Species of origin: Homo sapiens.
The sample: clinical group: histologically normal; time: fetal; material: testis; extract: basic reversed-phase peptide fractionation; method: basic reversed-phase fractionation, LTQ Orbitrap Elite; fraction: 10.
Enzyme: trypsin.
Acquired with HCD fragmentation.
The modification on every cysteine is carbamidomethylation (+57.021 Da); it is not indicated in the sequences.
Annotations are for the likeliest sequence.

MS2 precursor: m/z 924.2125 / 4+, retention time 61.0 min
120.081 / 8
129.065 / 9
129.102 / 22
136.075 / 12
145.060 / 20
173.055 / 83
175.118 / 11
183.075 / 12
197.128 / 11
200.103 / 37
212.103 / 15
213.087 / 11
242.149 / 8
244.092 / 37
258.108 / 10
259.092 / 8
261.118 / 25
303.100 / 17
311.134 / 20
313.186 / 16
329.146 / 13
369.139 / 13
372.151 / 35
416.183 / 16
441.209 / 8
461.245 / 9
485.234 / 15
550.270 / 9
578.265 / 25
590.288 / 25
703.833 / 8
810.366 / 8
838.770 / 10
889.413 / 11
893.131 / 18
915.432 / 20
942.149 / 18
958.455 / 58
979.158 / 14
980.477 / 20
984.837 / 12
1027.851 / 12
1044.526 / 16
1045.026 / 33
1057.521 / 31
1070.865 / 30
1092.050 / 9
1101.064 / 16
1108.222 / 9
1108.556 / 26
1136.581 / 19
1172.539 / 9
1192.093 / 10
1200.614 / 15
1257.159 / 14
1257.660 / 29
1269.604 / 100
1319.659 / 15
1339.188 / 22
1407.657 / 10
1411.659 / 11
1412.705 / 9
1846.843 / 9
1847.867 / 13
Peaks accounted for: 175.118: y1 +R; 461.245: y4 +SQA; 590.288: y5 +E; 958.455: y9; 1057.521: y10 +V; 1269.604: y12 +PD; 703.833: y13^2 +H; 980.477: y18^2; 1044.526: y19^2 +K; 1101.064: y20^2 +L; 1136.581: y21^2 +A; 1200.614: y22^2 +Q; 1257.159: y23^2 +L; 1108.222: y29^3; 173.055: b1 +[Carbamyl]-E; 244.092: b2 +A; 372.151: b3 +Q; 485.234: b4 +L; 578.265: y11-NH3^2; 1192.093: y22-NH3^2; 145.060: a1; 197.128: VP internal; 200.103: AQ internal; 212.103: PN internal; 213.087: PD internal; 242.149: QL internal; 258.108: EQ internal; 259.092: EE internal; 313.186: AQL internal; 441.209: PNQT internal; 120.081: imm(F); 136.075: imm(Y); 1045.026: y19^2 M+1; 1108.556: y29^3 M+1; 1257.660: y23^2 M+1
Possible sequences:
- [Carbamyl]-EAQLEEQFYLQALKLPNQTHPDVPVGDESQAR (confidence 0.99)
Precursor error: +3.7 ppm
Cleavages seen: 17 of 31
Protein's organism: Homo sapiens
Observed mass: 3692.821 Da
Order taken from the database: E5-Y9, L15-T19, P21-D22, P24-D27, S29-A31